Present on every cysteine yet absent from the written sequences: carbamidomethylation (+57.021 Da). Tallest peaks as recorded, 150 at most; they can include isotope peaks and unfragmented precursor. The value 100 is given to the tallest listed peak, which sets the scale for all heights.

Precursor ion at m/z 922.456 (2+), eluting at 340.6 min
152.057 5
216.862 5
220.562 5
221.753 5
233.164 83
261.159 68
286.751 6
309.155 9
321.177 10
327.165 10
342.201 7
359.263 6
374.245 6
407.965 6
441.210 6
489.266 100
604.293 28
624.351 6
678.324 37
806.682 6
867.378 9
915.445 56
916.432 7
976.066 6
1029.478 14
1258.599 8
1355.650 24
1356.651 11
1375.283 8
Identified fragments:
m/z 321.18: y3 +SSK
m/z 604.29: y6 +DPA
m/z 915.45: y9 +PDV
m/z 1029.48: y10 +N
m/z 1258.60: y12 +TQ
m/z 678.32: y13²⁺ +P
m/z 261.16: b2 +FL
m/z 374.25: b3 +L
m/z 489.27: b4 +D
m/z 1355.65: b12
m/z 233.16: a2
m/z 309.16: int(PTQ-H2O)
m/z 327.17: int(PTQ)
m/z 342.20: int(LLD)
m/z 441.21: int(PTQN)
m/z 1356.65: b12 isotope
Proposed peptides: {"FLLDPTQNPDVDPASSK": "almost certain"}
Modified residues: none
Formula: C81H126N20O29
Monoisotopic mass: 1842.9000 Da
Explained intensity: 86%
Backbone bonds with an ion: 9 of 16
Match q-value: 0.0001
Protein: Aminopeptidase (TRIADDRAFT_35766, B3RU54)
Neutral mass: 1842.897 Da
Residues whose order the peaks leave open: F1-L2, T6-Q7, P9-V11, P13-A14, S15-K17

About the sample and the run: Sampled organism(s): Trichoplax sp. H2. Conditions of this sample: material: whole animals. Protein digestion was performed with trypsin. Instrument: Q Exactive (fragmentation by HCD).